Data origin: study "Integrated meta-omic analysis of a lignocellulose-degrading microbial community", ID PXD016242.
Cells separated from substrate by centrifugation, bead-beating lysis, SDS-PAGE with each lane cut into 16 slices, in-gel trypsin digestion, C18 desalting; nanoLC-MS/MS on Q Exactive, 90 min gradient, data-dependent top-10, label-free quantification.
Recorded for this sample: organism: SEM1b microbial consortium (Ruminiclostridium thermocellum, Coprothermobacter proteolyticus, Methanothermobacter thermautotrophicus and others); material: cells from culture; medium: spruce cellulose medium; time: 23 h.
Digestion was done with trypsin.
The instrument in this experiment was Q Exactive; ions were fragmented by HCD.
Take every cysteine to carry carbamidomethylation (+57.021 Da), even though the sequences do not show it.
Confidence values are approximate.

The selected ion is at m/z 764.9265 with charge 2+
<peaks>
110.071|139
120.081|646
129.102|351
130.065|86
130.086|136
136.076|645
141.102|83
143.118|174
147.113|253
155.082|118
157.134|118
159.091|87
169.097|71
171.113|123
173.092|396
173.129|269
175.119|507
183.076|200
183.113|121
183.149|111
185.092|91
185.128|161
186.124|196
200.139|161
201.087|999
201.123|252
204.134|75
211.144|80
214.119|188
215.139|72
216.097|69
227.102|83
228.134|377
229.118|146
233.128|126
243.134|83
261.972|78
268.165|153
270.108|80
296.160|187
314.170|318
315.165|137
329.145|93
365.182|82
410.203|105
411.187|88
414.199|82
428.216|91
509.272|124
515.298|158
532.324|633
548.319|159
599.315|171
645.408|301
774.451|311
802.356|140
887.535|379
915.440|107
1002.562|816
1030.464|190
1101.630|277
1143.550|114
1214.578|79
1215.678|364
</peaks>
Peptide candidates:
1. EAINVDLEIPFIR	very strong, 99%
Modified residues: none; Theoretical neutral mass: 1527.8297 Da; Error: +5.7 ppm; Cleavages seen: 9 of 12; Protein match: Aspartate--tRNA ligase (aspS, A3DF34); Neutral mass: 1527.838 Da; Stretches of unproven order: E1-A2, P10-I12
Peak identities:
<peaks>
110.071|139 <?>
120.081|646 <imm F>
129.102|351 <?>
130.065|86 <?>
130.086|136 <?>
136.076|645 <?>
141.102|83 <?>
143.118|174 <?>
147.113|253 <?>
155.082|118 <?>
157.134|118 <internal AI-CO>
159.091|87 <?>
169.097|71 <?>
171.113|123 <?>
173.092|396 <a2>
173.129|269 <?>
175.119|507 <y1>
183.076|200 <b2-H2O>
183.113|121 <?>
183.149|111 <internal IP-CO>
185.092|91 <?>
185.128|161 <internal AI>
186.124|196 <internal NV-CO>
200.139|161 <internal IN-CO>
201.087|999 <b2>
201.123|252 <internal DL-CO>
204.134|75 <?>
211.144|80 <internal IP>
214.119|188 <internal NV>
215.139|72 <internal LE-CO>
216.097|69 <?>
227.102|83 <?>
228.134|377 <internal IN>
229.118|146 <internal DL>
233.128|126 <?>
243.134|83 <internal LE>
261.972|78 <?>
268.165|153 <?>
270.108|80 <?>
296.160|187 <b3-H2O>
314.170|318 <b3>
315.165|137 <?>
329.145|93 <internal NVD>
365.182|82 <?>
410.203|105 <b4-H2O>
411.187|88 <b4-NH3>
414.199|82 <?>
428.216|91 <b4>
509.272|124 <b5-H2O>
515.298|158 <y4-NH3>
532.324|633 <y4>
548.319|159 <?>
599.315|171 <?>
645.408|301 <y5>
774.451|311 <y6>
802.356|140 <?>
887.535|379 <y7>
915.440|107 <?>
1002.562|816 <y8>
1030.464|190 <?>
1101.630|277 <y9>
1143.550|114 <?>
1214.578|79 <?>
1215.678|364 <y10>
</peaks>